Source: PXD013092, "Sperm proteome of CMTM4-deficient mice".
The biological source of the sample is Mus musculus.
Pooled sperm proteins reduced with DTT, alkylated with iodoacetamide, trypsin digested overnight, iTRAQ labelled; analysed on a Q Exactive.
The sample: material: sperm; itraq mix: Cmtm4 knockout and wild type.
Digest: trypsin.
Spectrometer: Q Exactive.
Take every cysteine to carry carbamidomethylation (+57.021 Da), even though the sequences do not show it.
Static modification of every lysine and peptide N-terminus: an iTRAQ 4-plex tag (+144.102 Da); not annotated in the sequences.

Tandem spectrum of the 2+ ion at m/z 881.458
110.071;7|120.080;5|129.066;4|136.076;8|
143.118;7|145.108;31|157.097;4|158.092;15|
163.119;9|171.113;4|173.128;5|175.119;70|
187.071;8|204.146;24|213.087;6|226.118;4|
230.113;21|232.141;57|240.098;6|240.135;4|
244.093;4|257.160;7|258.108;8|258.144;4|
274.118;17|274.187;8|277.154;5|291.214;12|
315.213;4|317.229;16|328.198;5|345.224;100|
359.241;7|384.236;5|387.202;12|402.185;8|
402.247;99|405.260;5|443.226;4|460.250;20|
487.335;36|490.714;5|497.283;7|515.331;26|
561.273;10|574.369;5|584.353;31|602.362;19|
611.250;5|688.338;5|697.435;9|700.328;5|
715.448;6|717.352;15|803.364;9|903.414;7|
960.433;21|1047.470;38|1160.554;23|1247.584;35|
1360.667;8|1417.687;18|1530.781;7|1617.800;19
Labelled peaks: 175.119 y1 | 274.187 y2 | 460.250 y4 | 717.352 y6 | 903.414 y8 | 960.433 y9 | 1047.470 y10 | 1160.554 y11 | 1247.584 y12 | 1360.667 y13 | 1530.781 y15 | 232.141 b1 | 345.224 b2 | 402.247 b3 | 515.331 b4 | 602.362 b5 | 715.448 b6 | 1417.687 b13 | 158.092 y1-NH3 | 257.160 y2-NH3 | 328.198 y3-NH3 | 443.226 y4-NH3 | 700.328 y6-NH3 | 384.236 b3-H2O | 584.353 b5-H2O | 697.435 b6-H2O | 204.146 a1 | 317.229 a2 | 487.335 a4 | 574.369 a5 | 143.118 int(LG-CO) | 171.113 int(LG) | 187.071 int(GE) | 230.113 int(EQ-CO) | 240.098 int(EQ-H2O) | 240.135 int(GLS-H2O) | 244.093 int(GGE) | 258.108 int(EQ) | 258.144 int(GLS) | 145.108 cleaved tag
Assignment: SLGLSLSGGEQEDAVR (99%)
Formula: C70[13C]3H124N21[15N]O28; Bond coverage: 13 of 15; From protein: N-acetyl-D-glucosamine kinase (Nagk, Q9QZ08); Location: 70-85; Organism: Mus musculus; Stretches of unproven order: G9-E10, Q11-E12